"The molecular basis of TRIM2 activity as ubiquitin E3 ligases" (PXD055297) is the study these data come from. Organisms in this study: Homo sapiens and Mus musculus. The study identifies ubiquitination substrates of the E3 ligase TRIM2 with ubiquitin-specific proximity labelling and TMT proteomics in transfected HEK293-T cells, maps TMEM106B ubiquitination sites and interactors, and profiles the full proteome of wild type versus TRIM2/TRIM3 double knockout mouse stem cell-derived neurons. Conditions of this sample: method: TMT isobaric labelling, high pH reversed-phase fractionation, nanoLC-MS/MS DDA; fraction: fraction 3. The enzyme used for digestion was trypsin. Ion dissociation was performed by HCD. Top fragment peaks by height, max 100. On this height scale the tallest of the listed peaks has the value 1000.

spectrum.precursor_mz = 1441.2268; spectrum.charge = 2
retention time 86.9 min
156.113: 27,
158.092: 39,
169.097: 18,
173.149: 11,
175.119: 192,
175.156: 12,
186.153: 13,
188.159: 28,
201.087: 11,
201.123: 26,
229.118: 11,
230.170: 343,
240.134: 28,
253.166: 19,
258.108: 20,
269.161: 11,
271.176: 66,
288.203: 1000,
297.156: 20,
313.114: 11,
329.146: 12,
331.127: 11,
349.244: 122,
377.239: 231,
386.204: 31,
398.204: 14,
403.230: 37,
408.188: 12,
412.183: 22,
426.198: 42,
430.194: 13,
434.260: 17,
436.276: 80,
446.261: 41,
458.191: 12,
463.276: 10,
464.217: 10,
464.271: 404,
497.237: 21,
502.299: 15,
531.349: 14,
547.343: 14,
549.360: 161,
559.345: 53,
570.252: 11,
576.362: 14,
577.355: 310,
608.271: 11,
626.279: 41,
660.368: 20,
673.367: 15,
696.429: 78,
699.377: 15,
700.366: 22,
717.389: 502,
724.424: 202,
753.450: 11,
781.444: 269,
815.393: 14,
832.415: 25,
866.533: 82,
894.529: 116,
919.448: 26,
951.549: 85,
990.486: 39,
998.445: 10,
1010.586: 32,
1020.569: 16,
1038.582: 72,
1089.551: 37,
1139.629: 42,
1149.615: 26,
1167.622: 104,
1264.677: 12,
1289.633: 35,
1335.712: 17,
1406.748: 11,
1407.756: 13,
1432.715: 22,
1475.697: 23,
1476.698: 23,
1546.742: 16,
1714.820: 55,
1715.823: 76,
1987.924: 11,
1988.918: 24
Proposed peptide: (tmt)-FSLFGLGSEPAAGEAEVASDGGTVDLR (0.99)
Formula: C123[13C]4H198N31[15N]O44; Explained intensity: 94%; Bonds covered: 23 of 26; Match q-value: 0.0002; Protein's organism: Mus musculus; Order not shown by the fragments: G13-E14, A15-E16, G22-T23
Peak labels: 175.119 y1 | 288.203 y2 | 403.230 y3 | 502.299 y4 | 660.368 y6 | 717.389 y7 | 832.415 y8 | 919.448 y9 | 990.486 y10 | 1089.551 y11 | 1289.633 y13 | 1475.697 y15 | 1546.742 y16 | 1714.820 y18 | 1987.924 y21 | 377.239 b1 | 464.271 b2 | 577.355 b3 | 724.424 b4 | 781.444 b5 | 894.529 b6 | 951.549 b7 | 1038.582 b8 | 1167.622 b9 | 1264.677 b10 | 1335.712 b11 | 1406.748 b12 | 158.092 y1-17 | 271.176 y2-17 | 386.204 y3-17 | 699.377 y7-18 | 700.366 y7-17 | 815.393 y8-17 | 446.261 b2-18 | 559.345 b3-18 | 1020.569 b8-18 | 1149.615 b9-18 | 349.244 a1 | 436.276 a2 | 549.360 a3 | 696.429 a4 | 753.450 a5 | 866.533 a6 | 1010.586 a8 | 1139.629 a9 | 1432.715 precursor-17(2+) | 169.097 int(PA) | 201.087 int(EA) | 201.123 int(SL) | 229.118 int(EV) | 240.134 int(PAA) | 258.108 int(AGE) | 297.156 int(PAAG) | 329.146 int(AAGE) | 331.127 int(ASDG) | 426.198 int(PAAGE) | 497.237 int(PAAGEA) | 230.170 tag ion | 1407.756 b12 isotope | 1476.698 y15 isotope | 1715.823 y18 isotope | 1988.918 y21 isotope